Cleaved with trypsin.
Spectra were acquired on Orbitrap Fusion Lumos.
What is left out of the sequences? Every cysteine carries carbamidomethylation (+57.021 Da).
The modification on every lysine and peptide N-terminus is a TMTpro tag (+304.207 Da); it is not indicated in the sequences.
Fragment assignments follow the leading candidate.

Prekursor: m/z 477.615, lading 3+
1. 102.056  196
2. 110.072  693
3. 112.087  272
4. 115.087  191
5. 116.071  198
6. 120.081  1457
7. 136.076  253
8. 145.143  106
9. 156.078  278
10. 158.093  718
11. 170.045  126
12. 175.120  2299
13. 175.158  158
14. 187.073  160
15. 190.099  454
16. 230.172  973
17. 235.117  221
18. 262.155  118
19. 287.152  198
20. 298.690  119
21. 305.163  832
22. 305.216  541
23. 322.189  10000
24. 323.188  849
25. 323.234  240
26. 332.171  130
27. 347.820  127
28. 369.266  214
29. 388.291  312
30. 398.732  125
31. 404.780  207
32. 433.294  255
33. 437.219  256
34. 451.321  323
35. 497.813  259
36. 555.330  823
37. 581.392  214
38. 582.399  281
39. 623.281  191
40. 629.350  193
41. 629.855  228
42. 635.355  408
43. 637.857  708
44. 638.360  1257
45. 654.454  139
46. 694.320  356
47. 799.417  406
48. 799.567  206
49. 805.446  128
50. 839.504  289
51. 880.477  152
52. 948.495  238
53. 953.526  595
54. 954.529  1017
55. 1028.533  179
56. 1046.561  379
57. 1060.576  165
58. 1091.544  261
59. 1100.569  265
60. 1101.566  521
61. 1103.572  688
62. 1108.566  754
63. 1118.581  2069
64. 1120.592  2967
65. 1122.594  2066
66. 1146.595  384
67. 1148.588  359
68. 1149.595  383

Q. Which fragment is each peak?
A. 175.120 -> y1; 322.189 -> y2; 437.219 -> y3; 623.281 -> y5; 694.320 -> y6; 369.266 -> b1++; 404.780 -> b2++; 433.294 -> b3++; 497.813 -> b4++; 555.330 -> b5++; 158.093 -> y1-NH3; 305.163 -> y2-NH3; 187.073 -> internal-GE; 102.056 -> Imm-E; 112.087 -> Imm-R-NH3; 120.081 -> Imm-F; 305.216 -> intact tag

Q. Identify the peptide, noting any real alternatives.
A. KAGEDFR - near certain

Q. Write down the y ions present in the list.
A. y1, y2, y3, y5 and y6.

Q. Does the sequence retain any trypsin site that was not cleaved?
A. 1, located after K1.

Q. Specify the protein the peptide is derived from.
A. BarH-like 1 homeobox protein (Barhl1, P63157), residues 132 to 138; the same sequence is also encoded elsewhere (other genes: 1).

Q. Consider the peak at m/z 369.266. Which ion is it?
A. The m/z 369.266 peak is b1++, meaning the first residue (K), charge 2+.